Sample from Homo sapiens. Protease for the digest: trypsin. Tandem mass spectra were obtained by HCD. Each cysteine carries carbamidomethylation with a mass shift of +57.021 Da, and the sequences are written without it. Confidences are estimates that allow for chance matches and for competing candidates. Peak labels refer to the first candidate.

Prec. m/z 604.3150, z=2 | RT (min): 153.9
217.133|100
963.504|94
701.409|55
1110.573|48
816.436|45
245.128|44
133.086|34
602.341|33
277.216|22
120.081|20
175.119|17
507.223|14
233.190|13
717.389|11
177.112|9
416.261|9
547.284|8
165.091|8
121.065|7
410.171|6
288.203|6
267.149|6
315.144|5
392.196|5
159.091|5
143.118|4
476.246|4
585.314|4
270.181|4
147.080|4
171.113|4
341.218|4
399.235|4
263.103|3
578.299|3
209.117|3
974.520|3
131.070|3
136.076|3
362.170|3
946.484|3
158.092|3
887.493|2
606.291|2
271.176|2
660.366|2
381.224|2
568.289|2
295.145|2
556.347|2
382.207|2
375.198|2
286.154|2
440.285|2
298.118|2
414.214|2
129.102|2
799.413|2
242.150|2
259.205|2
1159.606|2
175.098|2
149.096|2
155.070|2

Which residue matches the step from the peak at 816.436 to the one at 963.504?
The step is 147.068; phenylalanine (F) has residue mass 147.068 and matches it.

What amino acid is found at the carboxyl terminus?
Arginine (R).

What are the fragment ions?
  175.119 y1
  288.203 y2
  416.261 y3
  602.341 y4
  701.409 y5
  816.436 y6
  963.504 y7
  1110.573 y8
  245.128 b2
  392.196 b3
  507.223 b4
  606.291 b5
  158.092 y1-NH3
  271.176 y2-NH3
  399.235 y3-NH3
  585.314 y4-NH3
  799.413 y6-NH3
  946.484 y7-NH3
  217.133 a2
  578.299 a5
  242.150 internal QL
  263.103 internal FD
  267.149 internal FF-CO
  286.154 internal VW
  295.145 internal FF
  315.144 internal WQ
  362.170 internal FDV
  410.171 internal FFD
  414.214 internal VWQ
  120.081 imm(F)
  159.091 imm(W)

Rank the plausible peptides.
PFFDVWQLR 99%

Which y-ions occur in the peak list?
y1, y2, y3, y4, y5, y6, y7 and y8.

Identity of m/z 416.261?
The peak at m/z 416.261 comes from y3, that is, the last 3 residues (QLR), charge 1+.

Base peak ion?
Identity of m/z 217.133: a2 - the first 2 residues (PF), charge 1+, minus CO.